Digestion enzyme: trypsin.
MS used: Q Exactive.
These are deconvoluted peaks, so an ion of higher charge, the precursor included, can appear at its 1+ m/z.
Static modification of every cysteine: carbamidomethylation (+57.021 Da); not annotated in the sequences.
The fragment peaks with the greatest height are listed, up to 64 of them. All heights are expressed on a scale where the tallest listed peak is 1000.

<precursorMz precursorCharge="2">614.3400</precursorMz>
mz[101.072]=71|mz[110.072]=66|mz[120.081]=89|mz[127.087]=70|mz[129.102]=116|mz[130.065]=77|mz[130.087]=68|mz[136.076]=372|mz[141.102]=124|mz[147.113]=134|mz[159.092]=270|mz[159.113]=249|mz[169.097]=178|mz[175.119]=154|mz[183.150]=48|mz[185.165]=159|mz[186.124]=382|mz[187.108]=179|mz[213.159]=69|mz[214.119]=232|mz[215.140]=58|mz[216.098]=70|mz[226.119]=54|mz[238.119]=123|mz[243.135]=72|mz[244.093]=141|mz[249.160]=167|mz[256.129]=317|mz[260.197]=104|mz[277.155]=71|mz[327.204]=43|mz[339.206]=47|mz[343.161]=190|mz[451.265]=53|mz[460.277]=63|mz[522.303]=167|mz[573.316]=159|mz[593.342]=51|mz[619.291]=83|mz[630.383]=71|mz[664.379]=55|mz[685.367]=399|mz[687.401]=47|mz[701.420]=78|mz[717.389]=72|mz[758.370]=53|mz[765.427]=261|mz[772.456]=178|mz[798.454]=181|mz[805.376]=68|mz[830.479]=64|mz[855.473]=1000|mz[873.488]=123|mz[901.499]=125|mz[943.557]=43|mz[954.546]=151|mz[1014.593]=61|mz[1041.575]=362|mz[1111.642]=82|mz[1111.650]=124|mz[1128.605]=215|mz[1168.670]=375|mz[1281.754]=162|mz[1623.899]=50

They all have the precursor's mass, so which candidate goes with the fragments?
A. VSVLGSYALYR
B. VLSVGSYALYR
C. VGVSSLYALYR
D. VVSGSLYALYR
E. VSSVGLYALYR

Option: E; peptide: VSSVGLYALYR.

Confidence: 99%
Fragment ions: 136.076 is imm(Y); 159.113 is a2+; 169.097 is b2-H2O+; 175.119 is y1+; 187.108 is b2+; 249.160 is internal-LY-CO; 256.129 is b3-H2O+; 277.155 is internal-LY; 451.265 is y3+; 522.303 is y4+; 685.367 is y5+; 798.454 is y6+; 855.473 is y7+; 954.546 is y8+; 1041.575 is y9+; 1128.605 is y10+